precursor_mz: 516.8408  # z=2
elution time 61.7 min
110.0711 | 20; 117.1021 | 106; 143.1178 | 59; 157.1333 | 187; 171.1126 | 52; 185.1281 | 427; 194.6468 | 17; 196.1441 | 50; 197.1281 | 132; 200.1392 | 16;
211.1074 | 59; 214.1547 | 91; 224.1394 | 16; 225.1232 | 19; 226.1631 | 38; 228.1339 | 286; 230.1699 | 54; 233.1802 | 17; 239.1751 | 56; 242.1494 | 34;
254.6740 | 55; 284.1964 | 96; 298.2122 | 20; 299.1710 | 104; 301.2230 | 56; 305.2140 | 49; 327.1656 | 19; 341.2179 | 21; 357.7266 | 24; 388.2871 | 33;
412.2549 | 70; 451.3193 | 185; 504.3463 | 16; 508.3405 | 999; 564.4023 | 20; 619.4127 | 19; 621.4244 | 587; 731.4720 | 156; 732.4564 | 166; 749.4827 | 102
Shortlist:
1) LAVQIGK[TMTpro]	98%
Mass error: +0.7 ppm
Cleavages seen: 5 of 6
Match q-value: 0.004
Measured neutral mass: 1031.667 Da
Residues the ladder does not order: L1-A2
Peak labels: 508.3405 y2, 621.4244 y3, 185.1281 b2, 228.1339 internal-VQ, 157.1333 a2, 451.3193 y1, 732.4564 y4-17, 731.4720 y4-18, 299.1710 internal-AVQ, 749.4827 y4, 284.1964 b3, 214.1547 internal-QI-28, 412.2549 b4, 143.1178 internal-AV-28, 171.1126 internal-AV, 305.2140 cleaved tag, 242.1494 internal-QI, 341.2179 internal-VQI, 200.1392 internal-VQ-28

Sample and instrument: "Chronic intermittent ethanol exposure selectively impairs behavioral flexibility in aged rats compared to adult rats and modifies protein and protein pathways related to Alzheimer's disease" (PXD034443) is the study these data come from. The biological source of the sample is Rattus norvegicus. Sample conditions: material: hippocampus; time: young adult (8 weeks old at start); extract: phosphopeptide enrichment; tmt mix: ethanol gavage and water gavage rats; fraction: 10. The proteins underwent trypsin digestion. MS used: Q Exactive HF.